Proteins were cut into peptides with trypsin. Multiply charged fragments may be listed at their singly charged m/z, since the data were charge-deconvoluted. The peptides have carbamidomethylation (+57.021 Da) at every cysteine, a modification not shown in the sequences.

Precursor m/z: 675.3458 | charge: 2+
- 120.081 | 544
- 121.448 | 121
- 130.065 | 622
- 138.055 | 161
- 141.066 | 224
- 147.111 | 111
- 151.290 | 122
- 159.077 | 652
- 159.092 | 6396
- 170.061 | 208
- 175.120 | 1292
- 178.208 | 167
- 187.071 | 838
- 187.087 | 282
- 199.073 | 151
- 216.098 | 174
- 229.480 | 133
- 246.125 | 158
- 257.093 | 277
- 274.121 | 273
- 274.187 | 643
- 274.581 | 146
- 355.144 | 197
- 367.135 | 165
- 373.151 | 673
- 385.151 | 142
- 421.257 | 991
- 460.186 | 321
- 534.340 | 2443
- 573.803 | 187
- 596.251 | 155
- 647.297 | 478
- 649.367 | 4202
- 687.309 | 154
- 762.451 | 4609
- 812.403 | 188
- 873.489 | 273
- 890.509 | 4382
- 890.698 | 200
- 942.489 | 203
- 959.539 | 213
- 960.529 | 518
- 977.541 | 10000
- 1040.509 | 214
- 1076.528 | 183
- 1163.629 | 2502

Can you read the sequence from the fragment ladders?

The precursor has m/z 675.3458 and charge 2+, which gives a neutral mass of 1348.677 Da.

y ladder, read from the C-terminal end, beginning with water plus a proton (19.018):
y1 175.120: +156.102 = R
y2 274.187: +99.067 = V
y3 421.257: +147.070 = F
y4 534.340: +113.083 = L/I
y5 649.367: +115.027 = D
y6 762.451: +113.084 = L/I
y7 890.509: +128.058 = Q
y8 977.541: +87.032 = S
y9 1163.629: +186.088 = W
Step from the final y ion to the whole peptide (MH+): 186.06 = possibly A + D, or E + G

b series | from N-terminus | start H+ (1.007):
b(n) 187.071: +186.064 = possibly W, or A + D, or E + G
b(n) 373.151: +186.080 = W
b(n) 460.186: +87.035 = S

That gives (186.064 Da)WSQLDLFVR; these steps do not settle the rest. Any L could be I.

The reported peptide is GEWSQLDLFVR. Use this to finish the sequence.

Gap 186.064 -> GE (186.064)
The peptide's calculated mass is 1348.678 Da.

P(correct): 99%
Labelled peaks:
F immonium: 120.08
a2: 159.08
W immonium: 159.09
y1: 175.12
b2: 187.07
internal-SQ: 216.10
internal-WS-CO: 246.13
internal-WS: 274.12
y2: 274.19
b3-H2O: 355.14
b3: 373.15
y3: 421.26
b4: 460.19
y4: 534.34
y9-NH3++: 573.80
y5: 649.37
y6: 762.45
y7-NH3: 873.49
y7: 890.51
y8-H2O: 959.54
y8-NH3: 960.53
y8: 977.54
y9: 1163.63